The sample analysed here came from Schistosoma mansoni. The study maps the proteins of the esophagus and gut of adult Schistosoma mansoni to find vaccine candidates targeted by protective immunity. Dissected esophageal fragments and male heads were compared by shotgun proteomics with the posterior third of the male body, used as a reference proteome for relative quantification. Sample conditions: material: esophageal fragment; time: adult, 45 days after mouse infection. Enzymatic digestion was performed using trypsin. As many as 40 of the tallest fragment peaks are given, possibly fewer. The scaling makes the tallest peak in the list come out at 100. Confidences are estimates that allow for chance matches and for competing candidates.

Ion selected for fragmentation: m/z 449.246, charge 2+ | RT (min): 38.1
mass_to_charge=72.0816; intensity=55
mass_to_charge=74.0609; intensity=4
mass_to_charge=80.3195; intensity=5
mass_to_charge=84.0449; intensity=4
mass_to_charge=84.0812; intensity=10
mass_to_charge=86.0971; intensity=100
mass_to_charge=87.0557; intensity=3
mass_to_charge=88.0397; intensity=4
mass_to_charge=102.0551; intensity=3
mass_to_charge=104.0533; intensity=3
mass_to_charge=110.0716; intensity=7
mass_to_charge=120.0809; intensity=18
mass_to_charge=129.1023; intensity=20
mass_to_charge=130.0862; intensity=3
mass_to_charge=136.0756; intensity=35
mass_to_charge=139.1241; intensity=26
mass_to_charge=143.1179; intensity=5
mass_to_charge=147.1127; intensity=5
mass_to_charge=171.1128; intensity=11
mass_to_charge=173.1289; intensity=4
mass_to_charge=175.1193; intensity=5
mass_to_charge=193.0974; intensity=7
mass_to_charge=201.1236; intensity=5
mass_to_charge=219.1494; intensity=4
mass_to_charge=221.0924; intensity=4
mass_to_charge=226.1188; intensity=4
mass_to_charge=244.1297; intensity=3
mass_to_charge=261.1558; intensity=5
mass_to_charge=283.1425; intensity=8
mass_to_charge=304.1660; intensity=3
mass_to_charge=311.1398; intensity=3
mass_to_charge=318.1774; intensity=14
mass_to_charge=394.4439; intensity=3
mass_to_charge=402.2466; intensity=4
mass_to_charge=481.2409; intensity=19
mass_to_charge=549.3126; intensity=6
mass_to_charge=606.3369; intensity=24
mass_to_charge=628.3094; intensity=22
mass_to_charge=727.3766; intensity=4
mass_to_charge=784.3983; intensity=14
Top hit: LGVFYGNK
Confidence: 99%
Elemental formula: C43H64N10O11; Monoisotopic mass: 896.4756 Da; Share of listed intensity explained: 77%; Measured neutral mass: 896.477 Da
Fragment matches: y(1) at 147.1127, y(2) at 261.1558, y(3) at 318.1774, y(4) at 481.2409, y(5) at 628.3094, y(6) at 727.3766, y(7) at 784.3983, b(2) at 171.1128, y(1)-H2O at 129.1023, y(1)-NH3 at 130.0862, y(2)-NH3 at 244.1297, a(2) at 143.1179, internal-YG-CO at 193.0974, internal-YG at 221.0924, internal-FY-CO at 283.1425, internal-GVF at 304.1660, internal-FY at 311.1398, Imm-V at 72.0816, Imm-K-NH3 at 84.0812, Imm-L/I at 86.0971, Imm-N at 87.0557, Imm-F at 120.0809, Imm-Y at 136.0756